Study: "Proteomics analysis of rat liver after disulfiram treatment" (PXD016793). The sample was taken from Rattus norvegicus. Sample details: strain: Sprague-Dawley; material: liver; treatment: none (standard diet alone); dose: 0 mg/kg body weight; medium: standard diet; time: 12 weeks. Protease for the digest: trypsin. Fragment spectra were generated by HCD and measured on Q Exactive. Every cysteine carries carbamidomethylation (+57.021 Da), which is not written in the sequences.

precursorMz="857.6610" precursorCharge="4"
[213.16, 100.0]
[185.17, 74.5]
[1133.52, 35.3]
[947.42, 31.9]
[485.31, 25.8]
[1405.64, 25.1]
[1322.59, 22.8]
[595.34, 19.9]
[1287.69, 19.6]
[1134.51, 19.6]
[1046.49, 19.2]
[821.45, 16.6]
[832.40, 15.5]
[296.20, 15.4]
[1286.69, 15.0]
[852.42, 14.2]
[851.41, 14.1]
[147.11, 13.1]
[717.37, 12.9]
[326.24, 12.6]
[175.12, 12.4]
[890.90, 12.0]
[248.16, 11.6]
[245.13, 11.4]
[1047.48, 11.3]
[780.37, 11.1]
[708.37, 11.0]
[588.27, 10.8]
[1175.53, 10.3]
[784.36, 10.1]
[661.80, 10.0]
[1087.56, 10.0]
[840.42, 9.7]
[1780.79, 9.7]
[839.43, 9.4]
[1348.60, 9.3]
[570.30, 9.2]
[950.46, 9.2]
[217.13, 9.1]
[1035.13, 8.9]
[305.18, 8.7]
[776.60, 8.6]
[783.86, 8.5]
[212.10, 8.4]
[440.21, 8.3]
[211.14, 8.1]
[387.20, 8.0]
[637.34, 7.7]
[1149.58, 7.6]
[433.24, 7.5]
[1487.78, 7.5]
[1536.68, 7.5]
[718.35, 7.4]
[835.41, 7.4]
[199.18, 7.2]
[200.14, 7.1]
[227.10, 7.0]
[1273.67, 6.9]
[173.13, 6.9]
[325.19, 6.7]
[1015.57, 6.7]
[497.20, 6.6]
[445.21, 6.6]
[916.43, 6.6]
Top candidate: LVLPGGIDTHTHMQFPFMGSQSVDDFHQGTK (secure, 99%)
Modifications: none
Molecular formula: C152H227N41O46S2
Calculated monoisotopic mass: 3426.6125 Da
Intensity explained: 49%
Cleavages seen: 15 of 30
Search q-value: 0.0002
Source protein: Dihydropyrimidinase (Dpys, Q63150)
Taxon: Rattus norvegicus
Residues the ladder does not order: L1-V2, P4-F15, P16-F17, G19-Q21
Peaks accounted for:
ion	m/z
y1	147.11
a2	185.17
internal LP	211.14
internal PGG	212.10
b2	213.16
internal FP-CO	217.13
internal FP	245.13
y2	248.16
y3	305.18
internal LPGG	325.19
b3	326.24
y4	433.24
y5	570.30
y6	717.37
y7	832.40
y16++	890.90
y8	947.42
y9	1046.49
y10	1133.52
y13	1405.64
y14	1536.68
y16	1780.79